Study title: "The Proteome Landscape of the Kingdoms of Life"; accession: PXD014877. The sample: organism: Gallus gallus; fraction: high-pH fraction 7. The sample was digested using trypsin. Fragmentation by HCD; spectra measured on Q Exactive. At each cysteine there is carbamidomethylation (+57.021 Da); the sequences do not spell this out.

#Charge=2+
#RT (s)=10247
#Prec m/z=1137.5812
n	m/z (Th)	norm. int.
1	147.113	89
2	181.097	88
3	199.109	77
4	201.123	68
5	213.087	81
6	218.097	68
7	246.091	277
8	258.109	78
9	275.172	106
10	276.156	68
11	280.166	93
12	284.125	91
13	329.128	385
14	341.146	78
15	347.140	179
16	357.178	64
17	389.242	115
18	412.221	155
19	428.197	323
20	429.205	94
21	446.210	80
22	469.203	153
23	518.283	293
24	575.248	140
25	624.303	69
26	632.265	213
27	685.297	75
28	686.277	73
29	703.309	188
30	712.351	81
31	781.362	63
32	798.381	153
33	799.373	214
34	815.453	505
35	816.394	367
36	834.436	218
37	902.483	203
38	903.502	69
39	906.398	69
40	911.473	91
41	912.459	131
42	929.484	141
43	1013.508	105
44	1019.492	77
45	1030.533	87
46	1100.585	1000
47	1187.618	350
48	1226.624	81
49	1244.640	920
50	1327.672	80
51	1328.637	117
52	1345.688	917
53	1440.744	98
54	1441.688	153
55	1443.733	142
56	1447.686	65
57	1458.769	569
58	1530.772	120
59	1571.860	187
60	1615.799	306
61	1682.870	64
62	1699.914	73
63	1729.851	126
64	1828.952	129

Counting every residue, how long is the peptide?
It has 21 residues.

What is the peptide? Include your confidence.
1. NMTVEQLLTGSPTSPTVELEK | very high

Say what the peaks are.
147.113 -> y1 | 181.097 -> internal-PT-H2O | 199.109 -> internal-PT | 201.123 -> internal-TV | 218.097 -> a2 | 246.091 -> b2 | 258.109 -> internal-EQ | 276.156 -> y2 | 329.128 -> b3-H2O | 347.140 -> b3 | 357.178 -> internal-VEQ | 389.242 -> y3 | 428.197 -> b4-H2O | 446.210 -> b4 | 518.283 -> y4 | 575.248 -> b5 | 685.297 -> b6-H2O | 686.277 -> b6-NH3 | 703.309 -> b6 | 798.381 -> b7-H2O | 799.373 -> b7-NH3 | 815.453 -> y7 | 816.394 -> b7 | 902.483 -> y8 | 911.473 -> b8-H2O | 912.459 -> b8-NH3 | 929.484 -> b8 | 1013.508 -> b9-NH3 | 1030.533 -> b9 | 1100.585 -> y10 | 1187.618 -> y11 | 1226.624 -> y12-H2O | 1244.640 -> y12 | 1327.672 -> y13-H2O | 1345.688 -> y13 | 1458.769 -> y14 | 1571.860 -> y15 | 1699.914 -> y16 | 1828.952 -> y17